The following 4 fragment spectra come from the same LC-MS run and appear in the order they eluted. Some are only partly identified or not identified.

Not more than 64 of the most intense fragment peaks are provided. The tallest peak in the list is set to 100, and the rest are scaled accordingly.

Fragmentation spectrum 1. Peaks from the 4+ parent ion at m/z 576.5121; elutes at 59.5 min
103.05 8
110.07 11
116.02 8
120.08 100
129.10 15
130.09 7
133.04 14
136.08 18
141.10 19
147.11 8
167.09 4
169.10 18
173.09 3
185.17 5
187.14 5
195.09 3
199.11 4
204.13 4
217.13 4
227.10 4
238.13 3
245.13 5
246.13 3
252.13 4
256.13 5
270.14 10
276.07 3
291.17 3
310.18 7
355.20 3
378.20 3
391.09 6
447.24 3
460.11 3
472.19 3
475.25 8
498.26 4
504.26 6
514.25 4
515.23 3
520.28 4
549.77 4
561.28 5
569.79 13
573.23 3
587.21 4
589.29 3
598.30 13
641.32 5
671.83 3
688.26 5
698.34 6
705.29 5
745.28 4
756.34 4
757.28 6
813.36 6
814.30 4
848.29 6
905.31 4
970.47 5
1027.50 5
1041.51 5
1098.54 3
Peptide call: TPVC[+57.0215]DDC[+57.0215]IFPATIDH[+57.0215]GHYK
Conf.: 0.35
Competing matches: TPVC[+57.0215]DDC[+57.0215]IFPATIDHGH[+57.0215]YK (0.30); TPVC[+57.0215]DDC[+57.0215]IFPATID[+57.0215]HGHYK (0.05)
Matched peaks (first sequence): imm. F (120.08), internal PA-28 (141.10), internal PA (169.10), imm. Y (136.08), y1-18 (129.10), imm. C(cam) (133.04), y10^2 (598.30), imm. H (110.07), internal PAT (270.14), y1 (147.11), y2 (310.18), y1-17 (130.09), b7 (848.29), y4 (504.26), y6 (813.36), y5 (698.34), internal C[+57.0215]DD (391.09), y8 (1027.50), internal FP (245.13), b6 (688.26), y8^2 (514.25), internal PAT-18 (252.13), b2 (199.11), internal PVC[+57.0215]DD (587.21), y9^2 (549.77), internal FP-28 (217.13), internal PATID (498.26), internal GH-28 (167.09), y11^2 (671.83), internal GH (195.09), y10-18^2 (589.29), y9 (1098.54), internal PVC[+57.0215]D (472.19), y3 (447.24), internal C[+57.0215]D (276.07), internal AT (173.09), b5 (573.23)

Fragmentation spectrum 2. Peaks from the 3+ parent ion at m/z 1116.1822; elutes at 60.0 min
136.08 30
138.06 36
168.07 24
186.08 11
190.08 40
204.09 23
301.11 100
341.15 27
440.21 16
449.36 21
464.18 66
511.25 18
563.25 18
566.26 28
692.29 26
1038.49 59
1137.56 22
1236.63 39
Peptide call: [+57.0215]-DQYVEPENVAVQC[+57.0215]DSGYVVVGSQSITC[+57.0215]SAK
Conf.: 0.40
Matched peaks: b2 (301.11), b3 (464.18), y10 (1038.49), y12 (1236.63), imm. Y (136.08), y5 (566.26), internal PEN (341.15), b5 (692.29), y11 (1137.56), internal PENVA (511.25), b4 (563.25), internal PENV (440.21)

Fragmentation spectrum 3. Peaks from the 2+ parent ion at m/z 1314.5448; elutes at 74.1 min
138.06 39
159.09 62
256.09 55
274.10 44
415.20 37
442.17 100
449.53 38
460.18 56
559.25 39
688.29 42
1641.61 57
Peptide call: [+57.0215]-DTWVELWPEADEC[+57.0215]QDEEYEK
Conf.: 0.40
Matched peaks: b3-18 (442.17), imm. W (159.09), y13 (1641.61), b3 (460.18), b2-18 (256.09), b2 (274.10), b5 (688.29), b4 (559.25), internal WVE (415.20)

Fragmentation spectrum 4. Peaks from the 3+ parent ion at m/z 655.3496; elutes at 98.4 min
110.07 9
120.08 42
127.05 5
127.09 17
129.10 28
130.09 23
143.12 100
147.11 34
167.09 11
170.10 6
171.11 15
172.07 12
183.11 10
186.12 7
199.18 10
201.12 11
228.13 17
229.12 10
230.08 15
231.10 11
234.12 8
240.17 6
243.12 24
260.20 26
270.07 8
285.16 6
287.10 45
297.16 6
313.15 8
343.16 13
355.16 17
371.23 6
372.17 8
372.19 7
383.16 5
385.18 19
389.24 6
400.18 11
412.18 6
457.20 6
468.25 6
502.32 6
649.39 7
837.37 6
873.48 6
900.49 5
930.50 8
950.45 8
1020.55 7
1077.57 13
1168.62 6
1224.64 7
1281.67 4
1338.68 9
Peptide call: IGNDLLNFFSH[+57.0215]FIELK
Conf.: 0.70
Matched peaks: a2 (143.12), internal GND (287.10), imm. F (120.08), y1 (147.11), y1-18 (129.10), y2 (260.20), y1-17 (130.09), internal LN (228.13), internal ND (230.08), b2 (171.11), internal NDL (343.16), y8 (1077.57), internal GN (172.07), internal DL-28 (201.12), b4 (400.18), internal DL (229.12), imm. H (110.07), y10 (1338.68), y7 (930.50), a4 (372.19), y9 (1224.64), y5 (649.39), y3-18 (371.23), y4 (502.32), y3 (389.24), b3 (285.16), b4-17 (383.16)

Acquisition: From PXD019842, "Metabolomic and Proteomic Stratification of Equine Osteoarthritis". Source organism: Equus caballus. Synovial fluid treated with hyaluronidase and filtered; native or ProteoMiner-depleted; trypsin (plus Lys-C for depleted) digestion; nanoLC Q Exactive, 60, 90 or 120 min gradients. Recorded for this sample: material: synovial fluid; extract: ProteoMiner depleted. Protein digestion was performed with trypsin. MS instrument: Q Exactive.